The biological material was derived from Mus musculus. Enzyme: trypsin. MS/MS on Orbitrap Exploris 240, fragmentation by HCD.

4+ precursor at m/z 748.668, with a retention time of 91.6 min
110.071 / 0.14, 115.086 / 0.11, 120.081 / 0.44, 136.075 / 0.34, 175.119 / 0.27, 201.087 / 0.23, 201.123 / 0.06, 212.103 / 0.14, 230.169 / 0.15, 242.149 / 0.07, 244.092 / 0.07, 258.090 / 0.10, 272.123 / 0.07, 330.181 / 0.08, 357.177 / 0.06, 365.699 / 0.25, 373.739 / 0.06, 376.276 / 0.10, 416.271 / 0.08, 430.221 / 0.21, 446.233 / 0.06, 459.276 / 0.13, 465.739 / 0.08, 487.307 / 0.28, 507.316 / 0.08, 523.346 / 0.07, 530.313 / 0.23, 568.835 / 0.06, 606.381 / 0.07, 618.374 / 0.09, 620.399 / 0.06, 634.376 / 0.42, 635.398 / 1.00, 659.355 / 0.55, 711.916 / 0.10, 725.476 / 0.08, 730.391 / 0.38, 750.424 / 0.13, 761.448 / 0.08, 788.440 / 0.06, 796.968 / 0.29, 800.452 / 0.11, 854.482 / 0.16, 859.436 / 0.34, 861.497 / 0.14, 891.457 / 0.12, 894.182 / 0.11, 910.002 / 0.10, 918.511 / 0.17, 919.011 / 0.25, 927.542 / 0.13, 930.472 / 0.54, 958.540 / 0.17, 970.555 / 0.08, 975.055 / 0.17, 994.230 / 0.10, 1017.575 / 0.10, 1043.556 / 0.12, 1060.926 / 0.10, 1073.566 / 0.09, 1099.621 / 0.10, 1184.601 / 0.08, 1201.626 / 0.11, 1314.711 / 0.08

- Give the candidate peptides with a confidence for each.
  1. [TMT6plex]-SAAAEAEAILQDAVSK[TMT6plex]LDDPLHLR, high, 99%

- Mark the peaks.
  110.071	imm(H)
175.119	y1
201.087	int AE
230.169	cleaved tag
242.149	int LQ
244.092	int QD
272.123	int AAE
357.177	int LQD
459.276	b3
530.313	b4
618.374	y5-NH3
635.398	y5
659.355	b5
711.916	y10(2+)
730.391	b6
750.424	y6
761.448	y11(2+)
796.968	y12(2+)
854.482	y13(2+)
859.436	b7
910.002	y14-NH3(2+)
918.511	y14(2+)
919.011	y14(2+) M+1
930.472	b8
975.055	y15(2+)
1043.556	b9

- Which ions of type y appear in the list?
  y1, y5, y6, y10, y11, y12, y13, y14 and y15.